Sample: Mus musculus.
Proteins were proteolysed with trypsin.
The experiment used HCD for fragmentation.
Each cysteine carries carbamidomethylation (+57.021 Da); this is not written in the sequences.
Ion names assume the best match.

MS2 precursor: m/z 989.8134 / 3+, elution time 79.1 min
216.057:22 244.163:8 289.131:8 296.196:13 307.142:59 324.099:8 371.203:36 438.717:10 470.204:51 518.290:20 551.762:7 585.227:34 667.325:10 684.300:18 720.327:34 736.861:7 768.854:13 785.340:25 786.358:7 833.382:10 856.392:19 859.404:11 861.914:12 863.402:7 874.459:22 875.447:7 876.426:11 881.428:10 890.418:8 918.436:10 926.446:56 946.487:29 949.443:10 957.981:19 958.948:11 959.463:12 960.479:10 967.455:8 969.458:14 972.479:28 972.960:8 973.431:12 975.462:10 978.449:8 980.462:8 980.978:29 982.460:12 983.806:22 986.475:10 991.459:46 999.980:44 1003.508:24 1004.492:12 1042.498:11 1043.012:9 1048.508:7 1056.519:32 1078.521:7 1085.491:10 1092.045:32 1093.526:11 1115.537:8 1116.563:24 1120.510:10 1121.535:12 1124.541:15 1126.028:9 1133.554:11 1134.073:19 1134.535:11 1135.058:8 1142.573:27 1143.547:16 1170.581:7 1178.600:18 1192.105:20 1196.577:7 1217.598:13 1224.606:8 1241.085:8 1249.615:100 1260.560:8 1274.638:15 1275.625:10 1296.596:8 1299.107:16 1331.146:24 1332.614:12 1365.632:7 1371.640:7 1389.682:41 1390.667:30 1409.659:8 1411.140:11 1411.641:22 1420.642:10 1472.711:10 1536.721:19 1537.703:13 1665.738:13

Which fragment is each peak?
y2-H2O = 289.131; y2 = 307.142; internal YC = 324.099; b3 = 371.203; b7^2 = 438.717; y3 = 470.204; b9^2 = 551.762; y4 = 585.227; y5 = 684.300; b6 = 720.327; b13^2 = 736.861; y6 = 785.340; y14^2 = 833.382; y7 = 856.392; b7-NH3 = 859.404; b15^2 = 861.914; b7 = 876.426; b16^2 = 926.446; y8 = 969.458; precursor-H2O^3 = 983.806; b17-NH3^2 = 991.459; b17^2 = 999.980; b18^2 = 1056.519; b9-NH3 = 1085.491; b19^2 = 1092.045; y19-H2O^2 = 1115.537; y19^2 = 1124.541; b20-H2O^2 = 1133.554; b20-NH3^2 = 1134.073; b20^2 = 1142.573; b21^2 = 1192.105; b22-NH3^2 = 1241.085; b22^2 = 1249.615; y22^2 = 1299.107; b23^2 = 1331.146; b24^2 = 1411.140; b24^2 iso1 = 1411.641; b13 = 1472.711

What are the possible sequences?
1. RVDAYDRPELSLGSYEFLATVDYCK - 99%